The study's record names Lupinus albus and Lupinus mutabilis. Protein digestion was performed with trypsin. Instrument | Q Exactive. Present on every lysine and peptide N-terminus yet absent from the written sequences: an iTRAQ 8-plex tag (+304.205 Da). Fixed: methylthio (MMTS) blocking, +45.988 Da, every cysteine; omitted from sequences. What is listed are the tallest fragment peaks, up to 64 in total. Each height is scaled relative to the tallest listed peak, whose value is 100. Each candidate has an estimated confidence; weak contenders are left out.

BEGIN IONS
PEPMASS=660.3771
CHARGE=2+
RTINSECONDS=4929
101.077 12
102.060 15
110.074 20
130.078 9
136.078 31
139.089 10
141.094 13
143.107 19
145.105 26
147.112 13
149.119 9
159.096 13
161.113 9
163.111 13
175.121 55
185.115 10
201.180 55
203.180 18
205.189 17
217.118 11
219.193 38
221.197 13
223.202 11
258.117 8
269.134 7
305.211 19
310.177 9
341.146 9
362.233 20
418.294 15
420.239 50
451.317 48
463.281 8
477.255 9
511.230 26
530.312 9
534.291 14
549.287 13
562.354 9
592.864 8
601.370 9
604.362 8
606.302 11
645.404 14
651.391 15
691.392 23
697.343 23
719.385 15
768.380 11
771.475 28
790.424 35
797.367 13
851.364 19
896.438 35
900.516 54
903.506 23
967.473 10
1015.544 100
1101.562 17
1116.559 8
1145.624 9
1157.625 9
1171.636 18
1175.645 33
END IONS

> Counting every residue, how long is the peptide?
The peptide has 9 residues.

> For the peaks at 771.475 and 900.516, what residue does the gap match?
For a gap of 129.041, the match is glutamate (E), with residue mass 129.043.

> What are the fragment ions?
y1 (175.121); y5 (601.370); y7 (771.475); y8 (900.516); b1 (420.239); b2 (549.287); b3 (606.302); b4 (719.385); b5 (790.424); b6 (903.506); b8 (1145.624); a4 (691.392); cleaved tag (305.211)

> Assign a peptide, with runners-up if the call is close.
#1 DEGLALLER - secure

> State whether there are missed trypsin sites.
No site was missed.

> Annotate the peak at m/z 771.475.
The peak at m/z 771.475 comes from y7, that is, the last 7 residues (GLALLER), charge 1+.